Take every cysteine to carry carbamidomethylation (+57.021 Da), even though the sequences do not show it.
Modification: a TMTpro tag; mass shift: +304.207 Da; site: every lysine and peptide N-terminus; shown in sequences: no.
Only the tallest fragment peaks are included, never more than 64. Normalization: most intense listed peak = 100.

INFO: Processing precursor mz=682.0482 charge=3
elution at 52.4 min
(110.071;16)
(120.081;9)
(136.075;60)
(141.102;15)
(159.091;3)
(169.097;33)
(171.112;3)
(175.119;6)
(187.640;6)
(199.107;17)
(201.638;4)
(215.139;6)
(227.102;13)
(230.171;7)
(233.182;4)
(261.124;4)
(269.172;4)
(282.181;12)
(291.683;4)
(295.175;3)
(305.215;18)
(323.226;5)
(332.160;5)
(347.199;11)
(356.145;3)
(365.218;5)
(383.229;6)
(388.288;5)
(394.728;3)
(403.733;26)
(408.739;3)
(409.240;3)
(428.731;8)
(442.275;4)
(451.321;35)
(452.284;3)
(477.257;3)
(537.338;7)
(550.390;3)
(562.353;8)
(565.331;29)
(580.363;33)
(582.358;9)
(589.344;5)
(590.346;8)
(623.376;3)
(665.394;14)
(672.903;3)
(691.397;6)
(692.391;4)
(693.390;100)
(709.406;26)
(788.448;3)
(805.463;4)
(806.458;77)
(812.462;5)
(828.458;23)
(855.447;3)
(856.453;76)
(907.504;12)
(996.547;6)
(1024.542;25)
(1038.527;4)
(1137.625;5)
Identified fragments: y1 at 451.321 | y2 at 580.363 | y3 at 709.406 | y4 at 806.458 | y4++ at 403.733 | y5 at 907.504 | b2 at 565.331 | b3 at 693.390 | b4 at 856.453 | b6 at 1024.542 | b7 at 1137.625 | y2-H2O at 562.353 | y3-H2O at 691.397 | y4-H2O at 788.448 | y4-H2O++ at 394.728 | a2 at 537.338 | a3 at 665.394 | a4 at 828.458 | a6 at 996.547 | internal PA-CO at 141.102 | internal PA at 169.097 | internal TP-CO at 171.112 | internal TP at 199.107 | internal LT at 215.139 | internal PE at 227.102 | internal YP at 261.124 | internal PAL at 282.181 | internal YPA at 332.160 | internal PEQ(+0.98) at 356.145 | internal PALT at 383.229 | imm(Y) at 136.075 | cleaved tag at 305.215
First choice: PYQYPALTPEQ(+0.98)K
ID confidence: confident
Next best: -
Mods: deamidation on Q11
Molecular formula: C83[13C]14H148N16[15N]4O27
Mass error: +2.6 ppm
Backbone bonds with an ion: 9 of 11
Protein match: Fructose-bisphosphate aldolase A (ALDOA, P04075)
Measured neutral mass: 2043.123 Da
Residues the ladder does not order: P1-Y2, P5-A6

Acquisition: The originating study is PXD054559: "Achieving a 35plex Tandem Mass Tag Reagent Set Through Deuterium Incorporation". The sample material stems from Homo sapiens. Conditions of this sample: material: cells. Protease: trypsin. The fragments were produced by HCD.